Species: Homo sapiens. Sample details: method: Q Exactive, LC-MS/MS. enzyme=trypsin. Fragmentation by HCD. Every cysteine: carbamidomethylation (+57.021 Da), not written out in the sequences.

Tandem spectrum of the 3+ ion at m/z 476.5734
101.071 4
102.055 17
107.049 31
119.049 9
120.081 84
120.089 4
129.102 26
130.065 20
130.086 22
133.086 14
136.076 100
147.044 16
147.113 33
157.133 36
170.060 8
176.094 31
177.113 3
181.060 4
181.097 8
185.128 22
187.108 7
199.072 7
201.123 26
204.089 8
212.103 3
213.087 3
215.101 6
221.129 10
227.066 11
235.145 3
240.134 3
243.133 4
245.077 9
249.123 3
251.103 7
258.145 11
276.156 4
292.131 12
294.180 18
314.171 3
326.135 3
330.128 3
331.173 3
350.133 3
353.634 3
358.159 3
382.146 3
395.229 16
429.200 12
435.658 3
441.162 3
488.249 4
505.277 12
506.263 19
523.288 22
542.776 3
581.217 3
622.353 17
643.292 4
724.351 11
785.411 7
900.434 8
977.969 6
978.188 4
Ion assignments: {"101.071": "Imm-Q", "102.055": "Imm-E", "120.081": "Imm-F", "129.102": "y1-H2O", "130.086": "y1-NH3", "136.076": "Imm-Y", "147.113": "y1", "157.133": "a2", "185.128": "b2", "187.108": "internal DV-CO", "215.101": "internal DV", "221.129": "internal TF-CO", "227.066": "internal ED-H2O", "243.133": "internal LE", "245.077": "internal ED", "249.123": "internal TF", "294.180": "y2", "314.171": "b3", "330.128": "internal DVD", "358.159": "internal LED", "395.229": "y3", "429.200": "b4", "505.277": "y4-H2O", "506.263": "y4-NH3", "523.288": "y4", "622.353": "y5", "643.292": "b6", "785.411": "y6", "900.434": "y7"}
Peptide candidates: {"ALEDVDYVQTFK": "99%"}
Mods: none; Precursor mass error: +0.3 ppm; Bonds covered: 10 of 11; Protein match: Serine/threonine-protein phosphatase 4 regulatory subunit 3A (PPP4R3A, Q6IN85); Residues: 627-638; Protein's organism: Homo sapiens; Residues whose order the peaks leave open: A1-L2